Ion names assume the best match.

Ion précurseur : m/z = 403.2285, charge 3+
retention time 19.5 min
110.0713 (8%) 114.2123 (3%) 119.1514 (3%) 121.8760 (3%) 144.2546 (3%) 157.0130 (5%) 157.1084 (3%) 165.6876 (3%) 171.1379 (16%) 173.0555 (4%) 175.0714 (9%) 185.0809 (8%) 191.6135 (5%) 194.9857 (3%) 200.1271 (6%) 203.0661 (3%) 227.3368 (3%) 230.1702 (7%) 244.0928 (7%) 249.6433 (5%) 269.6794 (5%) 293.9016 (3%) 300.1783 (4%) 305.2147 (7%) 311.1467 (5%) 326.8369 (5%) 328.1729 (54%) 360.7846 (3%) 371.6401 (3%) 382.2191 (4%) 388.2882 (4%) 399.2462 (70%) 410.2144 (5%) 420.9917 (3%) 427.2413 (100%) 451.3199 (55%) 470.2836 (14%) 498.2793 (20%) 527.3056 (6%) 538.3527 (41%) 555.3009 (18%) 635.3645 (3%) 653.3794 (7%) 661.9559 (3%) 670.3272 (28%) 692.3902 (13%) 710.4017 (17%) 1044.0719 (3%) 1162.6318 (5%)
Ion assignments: y1 +K(+304.21) 451.3199, y2 +S 538.3527, y2 2+ 269.6794, y3 +D 653.3794, y4 +G 710.4017, b3 +RGN 328.1729, b4 +V 427.2413, b5 +A 498.2793, b5 2+ 249.6433, b6 +G 555.3009, b7 +D 670.3272, y3-H2O 635.3645, y4-H2O 692.3902, y5-H2O 2+ 382.2191, b3-NH3 311.1467, b4-NH3 410.2144, a3 300.1783, a4 399.2462, a5 470.2836, a6 527.3056, internal-GD 173.0555, internal-DS-CO 175.0714, internal-DS 203.0661, internal-AGD 244.0928, whole tag 305.2147
Peptide: RGNVAGDSK(+304.21)
Est. probability: 99%
Next best: none found
Modifications: a TMTpro tag on K9
Mass error: -0.4 ppm
Intensity explained: 82%
Backbone bonds with an ion: 6 of 8
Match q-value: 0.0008
Observed mass: 1206.664 Da
Stretches of unproven order: R1-N3

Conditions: The sample derives from Rattus norvegicus. Sample conditions: material: hippocampus; time: young adult (8 weeks old at start); tmt mix: ethanol gavage and water gavage rats; fraction: 11. Proteins were cut into peptides with trypsin. The instrument in this experiment was Q Exactive HF.